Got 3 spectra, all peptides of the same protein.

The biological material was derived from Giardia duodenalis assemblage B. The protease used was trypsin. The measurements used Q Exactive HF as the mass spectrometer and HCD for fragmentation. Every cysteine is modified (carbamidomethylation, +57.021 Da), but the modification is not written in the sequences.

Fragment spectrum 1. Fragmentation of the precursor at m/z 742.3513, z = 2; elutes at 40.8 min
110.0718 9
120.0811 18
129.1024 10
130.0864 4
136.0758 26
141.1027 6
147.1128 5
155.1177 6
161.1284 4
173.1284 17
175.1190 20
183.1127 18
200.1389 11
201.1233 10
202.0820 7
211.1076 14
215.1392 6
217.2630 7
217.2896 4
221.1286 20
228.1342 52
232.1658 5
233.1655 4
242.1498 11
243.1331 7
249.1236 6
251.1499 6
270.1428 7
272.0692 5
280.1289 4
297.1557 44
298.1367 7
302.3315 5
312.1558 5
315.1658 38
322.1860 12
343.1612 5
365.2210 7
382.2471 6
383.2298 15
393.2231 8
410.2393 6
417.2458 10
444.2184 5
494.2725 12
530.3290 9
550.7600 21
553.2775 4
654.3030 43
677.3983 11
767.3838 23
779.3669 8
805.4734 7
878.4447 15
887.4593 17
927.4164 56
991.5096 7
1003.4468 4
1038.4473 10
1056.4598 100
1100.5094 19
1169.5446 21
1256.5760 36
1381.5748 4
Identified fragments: 175.1190 = y1, 322.1860 = y2, 393.2231 = y3, 494.2725 = y4, 654.3030 = y5, 767.3838 = y6, 927.4164 = y7, 1056.4598 = y8, 1169.5446 = y9, 1256.5760 = y10, 228.1342 = b2, 315.1658 = b3, 1038.4473 = y8-H2O, 211.1076 = b2-NH3, 297.1557 = b3-H2O, 298.1367 = b3-NH3, 410.2393 = b4-H2O, 200.1389 = a2, 173.1284 = int(SI-CO), 183.1127 = int(SI-H2O), 201.1233 = int(SI), 202.0820 = int(NS), 215.1392 = int(IE-CO), 243.1331 = int(IE), 120.0811 = imm. F
First choice: LNSIECICTAFR (90%)

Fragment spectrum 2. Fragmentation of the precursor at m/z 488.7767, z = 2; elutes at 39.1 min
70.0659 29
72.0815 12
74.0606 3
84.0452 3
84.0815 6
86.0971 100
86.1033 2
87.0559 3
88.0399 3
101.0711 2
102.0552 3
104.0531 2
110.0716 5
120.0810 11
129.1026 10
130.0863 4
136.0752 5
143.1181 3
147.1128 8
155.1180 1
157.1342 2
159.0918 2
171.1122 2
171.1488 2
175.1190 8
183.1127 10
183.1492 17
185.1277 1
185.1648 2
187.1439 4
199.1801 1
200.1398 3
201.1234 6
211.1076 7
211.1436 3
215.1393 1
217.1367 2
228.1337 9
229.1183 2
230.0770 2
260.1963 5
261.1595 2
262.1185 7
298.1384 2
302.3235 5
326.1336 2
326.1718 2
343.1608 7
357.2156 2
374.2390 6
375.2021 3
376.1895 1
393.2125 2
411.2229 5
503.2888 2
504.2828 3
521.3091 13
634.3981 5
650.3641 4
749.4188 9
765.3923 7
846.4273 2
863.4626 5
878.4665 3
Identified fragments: 147.1128 = y1, 260.1963 = y2, 374.2390 = y3, 521.3091 = y4, 261.1595 = y4 2+, 634.3981 = y5, 749.4188 = y6, 863.4626 = y7, 228.1337 = b2, 343.1608 = b3, 129.1026 = y1-H2O, 130.0863 = y1-NH3, 357.2156 = y3-NH3, 504.2828 = y4-NH3, 846.4273 = y7-NH3, 211.1076 = b2-NH3, 326.1336 = b3-NH3, 200.1398 = a2, 201.1234 = int(DI-CO), 229.1183 = int(DI), 230.0770 = int(ND), 262.1185 = int(FN), 375.2021 = int(IFN), 376.1895 = int(DIF), 84.0815 = imm. K-NH3, 86.0971 = imm. L/I, 87.0559 = imm. N, 88.0399 = imm. D, 120.0810 = imm. F
First choice: LNDIFNLK (99%)

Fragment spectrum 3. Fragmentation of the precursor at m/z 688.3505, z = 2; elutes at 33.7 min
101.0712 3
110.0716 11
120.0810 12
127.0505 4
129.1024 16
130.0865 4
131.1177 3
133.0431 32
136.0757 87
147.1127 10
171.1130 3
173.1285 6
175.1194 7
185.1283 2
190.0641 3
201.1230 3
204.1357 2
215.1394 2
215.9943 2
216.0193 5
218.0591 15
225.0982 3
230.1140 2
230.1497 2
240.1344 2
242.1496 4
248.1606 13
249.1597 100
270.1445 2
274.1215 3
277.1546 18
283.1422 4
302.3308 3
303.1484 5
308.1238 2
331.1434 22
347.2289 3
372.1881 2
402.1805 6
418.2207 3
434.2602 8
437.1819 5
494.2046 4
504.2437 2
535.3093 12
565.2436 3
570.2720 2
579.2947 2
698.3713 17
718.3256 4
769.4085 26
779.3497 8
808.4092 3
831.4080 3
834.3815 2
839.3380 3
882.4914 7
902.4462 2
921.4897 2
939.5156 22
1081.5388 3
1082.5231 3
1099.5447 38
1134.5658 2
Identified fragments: 147.1127 = y1, 248.1606 = y2, 347.2289 = y3, 434.2602 = y4, 535.3093 = y5, 698.3713 = y6, 769.4085 = y7, 882.4914 = y8, 939.5156 = y9, 1099.5447 = y10, 277.1546 = b2, 437.1819 = b3, 494.2046 = b4, 129.1024 = y1-H2O, 130.0865 = y1-NH3, 230.1497 = y2-H2O, 1081.5388 = y10-H2O, 1082.5231 = y10-NH3, 249.1597 = a2, 171.1130 = int(GL), 173.1285 = int(VT-CO), 185.1283 = int(LA), 190.0641 = int(CG-CO), 201.1230 = int(VT), 218.0591 = int(CG), 242.1496 = int(GLA), 274.1215 = int(IC), 331.1434 = int(ICG), 402.1805 = int(CGLA), 133.0431 = imm. C(cam), 136.0757 = imm. Y
First choice: YICGLAYTSVTK (99%)

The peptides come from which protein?
Heat repeat family protein/ Importin beta-3 subunit (QR46_4337, A0A132NNN8).

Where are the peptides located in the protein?
YICGLAYTSVTK (172-183), LNDIFNLK (663-670), LNSIECICTAFR (745-756).

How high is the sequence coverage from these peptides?
3% of the sequence (32 out of 1161 residues).